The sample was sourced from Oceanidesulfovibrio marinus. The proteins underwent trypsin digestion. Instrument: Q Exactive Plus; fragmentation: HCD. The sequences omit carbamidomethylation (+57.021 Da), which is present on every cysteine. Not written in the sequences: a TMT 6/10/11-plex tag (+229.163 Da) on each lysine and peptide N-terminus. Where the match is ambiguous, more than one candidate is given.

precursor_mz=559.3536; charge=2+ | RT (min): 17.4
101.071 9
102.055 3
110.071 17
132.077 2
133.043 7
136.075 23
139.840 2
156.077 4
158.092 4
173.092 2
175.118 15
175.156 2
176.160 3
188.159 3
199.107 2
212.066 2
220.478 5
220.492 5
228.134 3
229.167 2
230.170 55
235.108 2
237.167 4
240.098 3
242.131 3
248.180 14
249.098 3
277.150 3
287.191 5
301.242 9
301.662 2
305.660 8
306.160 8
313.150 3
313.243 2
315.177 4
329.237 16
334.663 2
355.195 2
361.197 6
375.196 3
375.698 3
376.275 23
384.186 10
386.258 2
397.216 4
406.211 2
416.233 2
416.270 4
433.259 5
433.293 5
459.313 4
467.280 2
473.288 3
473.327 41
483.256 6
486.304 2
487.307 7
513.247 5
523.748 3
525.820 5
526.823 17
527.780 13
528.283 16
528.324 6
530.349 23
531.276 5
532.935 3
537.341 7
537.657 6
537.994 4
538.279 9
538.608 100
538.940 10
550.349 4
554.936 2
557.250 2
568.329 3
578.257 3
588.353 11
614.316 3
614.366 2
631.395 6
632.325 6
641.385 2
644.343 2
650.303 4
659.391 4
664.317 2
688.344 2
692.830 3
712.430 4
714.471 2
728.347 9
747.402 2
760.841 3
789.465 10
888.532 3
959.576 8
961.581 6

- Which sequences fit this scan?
  VSATPGK (prob. 0.99)

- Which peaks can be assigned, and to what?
  376.275	y1
433.293	y2
530.349	y3
631.395	y4
789.465	y6
329.237	b1
416.270	b2
487.307	b3
588.353	b4
614.366	y4-NH3
301.242	a1
459.313	a3
550.349	parent-H2O^2+
230.170	cleaved tag

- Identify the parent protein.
  Probable GTP-binding protein EngB (engB, A0ABX6NBX5), residues 52 to 58.

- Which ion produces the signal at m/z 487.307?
  At m/z 487.307 the ion is b3, which denotes the first 3 residues (VSA), charge 1+.

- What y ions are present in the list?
  y1, y2, y3, y4 and y6.